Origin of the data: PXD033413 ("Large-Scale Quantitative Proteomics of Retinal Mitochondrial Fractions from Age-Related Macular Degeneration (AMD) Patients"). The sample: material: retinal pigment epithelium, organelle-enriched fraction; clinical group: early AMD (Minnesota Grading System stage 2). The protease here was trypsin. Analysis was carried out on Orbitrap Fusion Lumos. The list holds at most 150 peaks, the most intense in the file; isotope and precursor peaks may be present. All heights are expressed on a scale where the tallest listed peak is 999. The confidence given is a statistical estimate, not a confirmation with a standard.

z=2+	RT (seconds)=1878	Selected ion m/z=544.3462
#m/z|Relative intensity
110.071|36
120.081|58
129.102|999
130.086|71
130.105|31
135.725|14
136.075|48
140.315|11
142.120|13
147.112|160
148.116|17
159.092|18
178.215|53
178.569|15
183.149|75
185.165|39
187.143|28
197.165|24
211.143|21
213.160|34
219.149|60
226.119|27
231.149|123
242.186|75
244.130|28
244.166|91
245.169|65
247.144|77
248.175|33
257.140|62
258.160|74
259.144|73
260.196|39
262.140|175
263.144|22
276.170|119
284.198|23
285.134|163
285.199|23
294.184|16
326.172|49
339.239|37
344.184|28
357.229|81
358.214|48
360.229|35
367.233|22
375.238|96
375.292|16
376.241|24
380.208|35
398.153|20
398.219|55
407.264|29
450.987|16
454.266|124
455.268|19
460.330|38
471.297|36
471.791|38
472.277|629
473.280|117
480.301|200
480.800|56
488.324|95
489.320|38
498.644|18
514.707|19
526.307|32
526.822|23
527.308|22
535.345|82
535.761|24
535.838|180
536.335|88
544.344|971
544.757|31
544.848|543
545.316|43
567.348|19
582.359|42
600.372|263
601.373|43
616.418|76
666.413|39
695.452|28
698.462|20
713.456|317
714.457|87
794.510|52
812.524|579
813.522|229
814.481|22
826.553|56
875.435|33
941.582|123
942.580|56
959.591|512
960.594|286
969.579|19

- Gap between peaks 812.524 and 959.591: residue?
  The residue mass of phenylalanine (F) is 147.068, which matches the gap of 147.067.

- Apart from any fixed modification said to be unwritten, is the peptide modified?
  No, there is none to report.

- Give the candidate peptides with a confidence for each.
  KFVIKPIDK, 99%

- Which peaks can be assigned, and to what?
  120.08 → immonium F
129.10 → y1-H2O
130.09 → y1-NH3
130.11 → y1-H2O M+1
147.11 → y1
148.12 → y1 M+1
183.15 → int(PI-CO)
185.17 → int(VI-CO)
211.14 → int(PI)
213.16 → int(VI)
219.15 → int(FV-CO)
242.19 → int(IK)
244.13 → y2-H2O
247.14 → int(FV)
248.18 → a2
258.16 → b2-H2O
259.14 → b2-NH3
262.14 → y2
263.14 → y2 M+1
276.17 → b2
326.17 → int(PID)
339.24 → int(IKP)
357.23 → y6++
358.21 → b3-NH3
360.23 → int(FVI)
375.24 → b3
376.24 → b3 M+1
454.27 → y4-H2O
455.27 → y4-H2O M+1
460.33 → a4
471.30 → b8++
471.79 → y8-NH3++
472.28 → y4
473.28 → y4 M+1
480.30 → y8++
480.80 → y8++ M+1
488.32 → b4
535.35 → parent-H2O++
535.84 → parent-NH3++
536.34 → parent-NH3++ M+1
544.34 → parent++
544.85 → parent++ M+1
582.36 → y5-H2O
600.37 → y5
601.37 → y5 M+1
616.42 → b5
713.46 → y6
714.46 → y6 M+1
794.51 → y7-H2O
812.52 → y7
813.52 → y7 M+1
826.55 → b7
941.58 → b8
942.58 → b8 M+1
959.59 → y8
960.59 → y8 M+1